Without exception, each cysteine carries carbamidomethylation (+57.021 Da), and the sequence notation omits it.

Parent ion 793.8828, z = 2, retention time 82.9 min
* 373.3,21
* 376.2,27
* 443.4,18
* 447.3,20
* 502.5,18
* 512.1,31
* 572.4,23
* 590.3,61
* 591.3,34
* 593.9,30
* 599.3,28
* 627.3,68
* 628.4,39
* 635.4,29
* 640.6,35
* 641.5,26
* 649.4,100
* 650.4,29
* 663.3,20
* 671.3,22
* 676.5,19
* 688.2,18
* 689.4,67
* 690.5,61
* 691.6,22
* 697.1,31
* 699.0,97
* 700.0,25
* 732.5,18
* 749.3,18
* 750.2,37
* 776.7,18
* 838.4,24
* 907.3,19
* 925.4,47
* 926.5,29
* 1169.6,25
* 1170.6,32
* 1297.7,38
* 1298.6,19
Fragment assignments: 749.3: y7, 663.3: y12^2+, 627.3: b6, 838.4: b8 +PN, 925.4: b9 +S, 1169.6: b11 +PF, 1297.7: b12 +Q, 649.4: b12^2+, 699.0: b13^2+ +V, 732.5: y7-NH3, 373.3: b4-H2O, 907.3: b9-H2O, 599.3: a6, 926.5: b9 isotope, 1298.6: b12 isotope
Possible sequences: {"FGGEHVPNSPFQVTA": "near certain"}
Mods: none
Chemical formula: C72H103N19O22
Matched intensity: 42%
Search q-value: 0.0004
Protein match: Filamin-A (FLNA, P21333)
Location: 1726-1740
Organism: Homo sapiens
Cleavage: one end was not made by the enzyme
Residues whose order the peaks leave open: F1-G3, E4-V6, P7-N8, P10-F11, T14-A15

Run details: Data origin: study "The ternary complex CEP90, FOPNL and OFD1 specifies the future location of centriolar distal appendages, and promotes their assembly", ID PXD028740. The sample was prepared from Homo sapiens. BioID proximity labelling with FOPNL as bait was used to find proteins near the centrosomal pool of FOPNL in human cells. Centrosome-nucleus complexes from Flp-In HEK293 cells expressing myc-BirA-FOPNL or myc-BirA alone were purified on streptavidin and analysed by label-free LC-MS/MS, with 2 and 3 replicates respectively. The sample: strain: HEK293 Flp-In T-REx; material: centrosome-nucleus complexes; extract: streptavidin pull-down (BioID). Enzyme used for proteolysis: trypsin. MS/MS on Orbitrap Fusion, fragmentation by CID. Fragments were measured at unit resolution, so match them within 0.5 m/z.